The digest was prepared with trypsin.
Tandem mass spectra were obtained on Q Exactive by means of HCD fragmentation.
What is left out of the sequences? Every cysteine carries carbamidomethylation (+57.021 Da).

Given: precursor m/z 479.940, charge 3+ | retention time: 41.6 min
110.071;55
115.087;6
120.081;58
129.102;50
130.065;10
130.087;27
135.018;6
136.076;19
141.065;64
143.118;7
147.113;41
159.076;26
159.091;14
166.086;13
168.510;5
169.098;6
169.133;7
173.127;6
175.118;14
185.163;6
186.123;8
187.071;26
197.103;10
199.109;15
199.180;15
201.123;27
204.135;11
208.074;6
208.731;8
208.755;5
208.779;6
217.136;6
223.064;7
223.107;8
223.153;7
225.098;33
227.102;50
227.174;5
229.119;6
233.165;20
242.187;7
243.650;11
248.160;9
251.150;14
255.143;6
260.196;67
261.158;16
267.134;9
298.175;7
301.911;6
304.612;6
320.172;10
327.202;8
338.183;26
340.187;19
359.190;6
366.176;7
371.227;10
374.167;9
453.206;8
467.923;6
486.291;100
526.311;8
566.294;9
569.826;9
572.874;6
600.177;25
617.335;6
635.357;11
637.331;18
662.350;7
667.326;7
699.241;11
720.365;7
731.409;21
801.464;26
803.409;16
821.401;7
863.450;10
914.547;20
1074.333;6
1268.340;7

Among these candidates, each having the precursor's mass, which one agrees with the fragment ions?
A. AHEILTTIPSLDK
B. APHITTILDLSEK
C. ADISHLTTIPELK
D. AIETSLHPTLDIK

Final answer: C, ADISHLTTIPELK. Tally of matched b and y ions: 1 for A, 3 for B, 10 for C and 2 for D.

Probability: 99%
Fragment matches:
immonium H 110.071
y1-H2O 129.102
y1-NH3 130.087
y1 147.113
a2 159.076
b2 187.071
y2-H2O 242.187
y4^2 243.650
y2 260.196
ISH-H2O internal 320.172
ISH internal 338.183
IPE internal 340.187
y3-H2O 371.227
DISH internal 453.206
y4 486.291
y9^2 526.311
y10^2 569.826
b6 637.331
b7-H2O 720.365
y7 801.464
y8 914.547